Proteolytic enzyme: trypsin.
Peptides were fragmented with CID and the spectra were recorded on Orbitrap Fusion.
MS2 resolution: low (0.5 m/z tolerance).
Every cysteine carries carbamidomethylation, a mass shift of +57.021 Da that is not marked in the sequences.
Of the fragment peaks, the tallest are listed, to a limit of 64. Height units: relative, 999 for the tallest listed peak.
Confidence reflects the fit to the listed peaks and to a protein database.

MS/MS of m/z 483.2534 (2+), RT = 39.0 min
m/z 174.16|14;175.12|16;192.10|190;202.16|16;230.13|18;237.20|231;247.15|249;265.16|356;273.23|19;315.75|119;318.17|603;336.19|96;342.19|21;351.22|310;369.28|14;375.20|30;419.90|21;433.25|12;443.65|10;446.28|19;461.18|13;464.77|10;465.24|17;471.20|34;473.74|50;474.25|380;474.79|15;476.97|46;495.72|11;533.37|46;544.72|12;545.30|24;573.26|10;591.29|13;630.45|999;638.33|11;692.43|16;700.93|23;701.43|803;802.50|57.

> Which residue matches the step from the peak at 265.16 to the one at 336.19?
Observed difference: 71.03. Matching residue: alanine (A). Residue mass: 71.04.

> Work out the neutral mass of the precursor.
964.492 Da, which is the difference m/z − 1.00728 multiplied by 2.

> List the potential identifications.
YTAPSASIR
Probability correct: 99%

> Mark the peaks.
237.20 a2, 247.15 b2-H2O, 265.16 b2, 315.75 y6²⁺, 318.17 b3-H2O, 336.19 b3, 342.19 y7-H2O²⁺, 351.22 y7²⁺, 375.20 y3, 433.25 b4, 474.25 prec-H2O²⁺, 533.37 y5, 630.45 y6, 701.43 y7, 802.50 y8